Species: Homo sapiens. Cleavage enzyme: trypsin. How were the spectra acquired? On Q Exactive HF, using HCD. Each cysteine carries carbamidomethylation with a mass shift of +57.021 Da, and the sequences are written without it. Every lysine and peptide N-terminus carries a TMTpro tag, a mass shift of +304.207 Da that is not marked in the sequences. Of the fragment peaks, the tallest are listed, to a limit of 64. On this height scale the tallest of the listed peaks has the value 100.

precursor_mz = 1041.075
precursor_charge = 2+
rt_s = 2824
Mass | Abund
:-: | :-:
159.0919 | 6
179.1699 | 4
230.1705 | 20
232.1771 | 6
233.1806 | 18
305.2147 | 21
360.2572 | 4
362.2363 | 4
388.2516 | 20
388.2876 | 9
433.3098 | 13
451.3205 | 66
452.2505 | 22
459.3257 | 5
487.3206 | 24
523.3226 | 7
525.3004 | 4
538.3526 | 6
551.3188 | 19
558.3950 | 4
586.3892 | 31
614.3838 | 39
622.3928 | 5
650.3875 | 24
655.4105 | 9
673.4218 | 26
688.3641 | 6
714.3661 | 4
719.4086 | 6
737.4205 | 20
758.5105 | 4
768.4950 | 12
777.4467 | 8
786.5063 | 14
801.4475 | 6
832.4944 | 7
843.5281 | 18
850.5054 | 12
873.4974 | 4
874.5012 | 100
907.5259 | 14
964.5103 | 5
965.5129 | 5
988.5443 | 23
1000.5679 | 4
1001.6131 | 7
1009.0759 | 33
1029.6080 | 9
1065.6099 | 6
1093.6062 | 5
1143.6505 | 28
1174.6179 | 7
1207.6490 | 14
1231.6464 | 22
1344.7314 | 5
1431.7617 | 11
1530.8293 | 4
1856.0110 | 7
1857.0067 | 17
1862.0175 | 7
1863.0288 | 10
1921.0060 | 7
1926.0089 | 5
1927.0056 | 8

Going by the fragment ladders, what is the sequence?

The precursor appears at m/z 1041.075 with charge 2+; its neutral mass is 2080.135 Da.

The y ladder begins at 19.018 (water plus a proton) and is read from the C-terminus:
y1 451.3205: +432.3027 = K(+304.21)
y2 614.3838: +163.0633 = Y
y3 777.4467: +163.0629 = Y
y4 874.5012: +97.0545 = P
y5 988.5443: +114.0431 = N
y6 1174.6179: +186.0736 = W
y7 1231.6464: +57.0285 = G
y8 1344.7314: +113.0850 = L/I
y9 1431.7617: +87.0303 = S
y10 1530.8293: +99.0676 = V
From the last y ion to the intact peptide (MH+): 550.31 = possibly M(+15.99) + V, after taking off the terminal +304.21

b ladder (N-terminus first), start = proton (1.007):
b1 452.2505: +451.2432 = M(+15.99) with the terminal +304.21
b2 551.3188: +99.0683 = V
b3 650.3875: +99.0687 = V
b4 737.4205: +87.0330 = S
b5 850.5054: +113.0849 = L/I
b6 907.5259: +57.0205 = G
b7 1093.6062: +186.0803 = W
b8 1207.6490: +114.0428 = N

The peptide M[+15.9949]VVSIGWNPYYK is the match, with a theoretical mass of 2080.131 Da. Caveat: nothing in these steps tells L from I.

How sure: almost certain, 99%
Identified fragments: y(4) = 874.5012, y(1) = 451.3205, y(2) = 614.3838, p-CH4SO++ = 1009.0759, b(3)-CH4SO = 586.3892, b(8)-CH4SO = 1143.6505, b(4)-CH4SO = 673.4218, b(2)-CH4SO = 487.3206, b(3) = 650.3875, y(5) = 988.5443, y(7) = 1231.6464, b(1) = 452.2505, whole tag = 305.2147, b(4) = 737.4205, b(2) = 551.3188, b(6)-CH4SO = 843.5281, b(5)-CH4SO = 786.5063, b(6) = 907.5259, b(8) = 1207.6490, y(1)-H2O = 433.3098, b(5) = 850.5054, y(9) = 1431.7617, b(7)-CH4SO = 1029.6080, y(3) = 777.4467, a(2) = 523.3226, b(5)-H2O = 832.4944, y(6) = 1174.6179, b(4)-H2O = 719.4086, a(7) = 1065.6099, imm W = 159.0919, y(8) = 1344.7314, b(7) = 1093.6062, a(3) = 622.3928, y(10) = 1530.8293